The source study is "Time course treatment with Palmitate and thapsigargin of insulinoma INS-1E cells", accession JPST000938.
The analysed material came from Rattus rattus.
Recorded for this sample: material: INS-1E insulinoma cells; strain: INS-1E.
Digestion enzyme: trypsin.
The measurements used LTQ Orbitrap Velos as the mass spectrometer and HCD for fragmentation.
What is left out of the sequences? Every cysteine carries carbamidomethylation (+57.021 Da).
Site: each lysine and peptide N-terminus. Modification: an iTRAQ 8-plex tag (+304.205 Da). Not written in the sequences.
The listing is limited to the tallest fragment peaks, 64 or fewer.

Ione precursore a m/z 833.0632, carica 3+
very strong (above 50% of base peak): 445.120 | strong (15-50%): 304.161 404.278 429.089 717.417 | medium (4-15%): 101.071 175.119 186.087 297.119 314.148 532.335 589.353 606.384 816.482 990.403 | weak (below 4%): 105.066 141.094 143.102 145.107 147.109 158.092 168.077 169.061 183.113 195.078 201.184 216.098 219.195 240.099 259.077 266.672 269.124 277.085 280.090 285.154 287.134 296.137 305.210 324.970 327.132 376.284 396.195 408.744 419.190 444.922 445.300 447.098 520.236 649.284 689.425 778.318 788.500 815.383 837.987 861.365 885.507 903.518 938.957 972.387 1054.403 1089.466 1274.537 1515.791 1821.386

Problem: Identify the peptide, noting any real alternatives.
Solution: VQGQVSQQGQVEM(+15.99)EETDER (confidence 99%)

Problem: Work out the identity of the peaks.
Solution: y1 (175.119) | y2 (304.161) | y3 (419.190) | y4 (520.236) | y5 (649.284) | y6 (778.318) | y8 (1054.403) | b1 (404.278) | b2 (532.335) | b3 (589.353) | b4 (717.417) | b5 (816.482) | b6 (903.518) | y1-NH3 (158.092) | y2-NH3 (287.134) | y7-CH4SO (861.365) | y8-CH4SO (990.403) | y9-CH4SO (1089.466) | y11-CH4SO (1274.537) | b6-H2O (885.507) | a1 (376.284) | a4 (689.425) | a5 (788.500) | GQV internal (285.154) | QGQ internal (314.148) | immonium Q (101.071) | whole tag (305.210)

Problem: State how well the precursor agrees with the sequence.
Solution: Computed m/z 833.0641, giving -1.1 ppm error.

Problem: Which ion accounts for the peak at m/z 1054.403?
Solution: It is y8 at m/z 1054.403: the last 8 residues (EMEETDER), charge 1+.